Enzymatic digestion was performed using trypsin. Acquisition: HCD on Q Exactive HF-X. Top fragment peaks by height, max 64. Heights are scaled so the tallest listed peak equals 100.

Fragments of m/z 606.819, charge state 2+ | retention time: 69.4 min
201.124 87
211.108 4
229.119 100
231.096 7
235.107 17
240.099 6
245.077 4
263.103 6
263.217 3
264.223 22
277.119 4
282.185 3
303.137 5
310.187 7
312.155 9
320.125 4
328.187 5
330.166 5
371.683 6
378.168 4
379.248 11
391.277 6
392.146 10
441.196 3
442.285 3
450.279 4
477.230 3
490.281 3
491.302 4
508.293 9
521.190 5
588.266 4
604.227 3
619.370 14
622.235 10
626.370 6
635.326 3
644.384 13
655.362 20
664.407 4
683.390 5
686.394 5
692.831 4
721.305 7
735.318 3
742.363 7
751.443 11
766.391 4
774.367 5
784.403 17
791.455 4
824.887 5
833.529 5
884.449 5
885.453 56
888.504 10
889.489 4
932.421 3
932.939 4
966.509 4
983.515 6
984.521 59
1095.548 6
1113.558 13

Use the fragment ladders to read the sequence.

Precursor (2+) at m/z 606.819: neutral mass 1211.623 Da.

From the C-terminus, the y series, with water plus one proton (19.018) as its origin:
y 264.223: +245.205 = a gap that this step does not resolve
y 379.248: +115.025 = D
y 508.293: +129.045 = E
y 655.362: +147.069 = F
y 784.403: +129.041 = E
y 885.453: +101.050 = T
y 984.521: +99.068 = V
y 1113.558: +129.037 = E
From the end of the y ladder to the whole peptide (MH+): 99.07 = V

b ladder as read from the N-terminus, with a proton (1.007) as the base:
b2 229.119: +228.112 = a mass that would fit D + L/I, or E + V, or M + P
b3 328.187: +99.068 = V

These singly charged ions give only part of the sequence: VEVTEFED<gap 245.205>.

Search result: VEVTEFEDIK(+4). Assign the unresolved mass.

The gap of 245.205 is IK(+4), calculated 245.204.
Whole peptide: calculated 1211.622 Da, measured 1211.623.

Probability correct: 99%
Identified fragments: 229.119 [b2] | 201.124 [a2] | 984.521 [y8] | 885.453 [y7] | 264.223 [y2] | 655.362 [y5] | 784.403 [y6] | 1113.558 [y9] | 379.248 [y3] | 392.146 [FED internal] | 508.293 [y4] | 312.155 [EVT-H2O internal] | 231.096 [TE internal] | 1095.548 [y9-H2O] | 330.166 [EVT internal] | 328.187 [b3] | 521.190 [EFED internal] | 378.168 [TEF internal] | 766.391 [y6-H2O] | 277.119 [EF internal] | 966.509 [y8-H2O] | 245.077 [ED internal] | 211.108 [b2-H2O] | 490.281 [y4-H2O]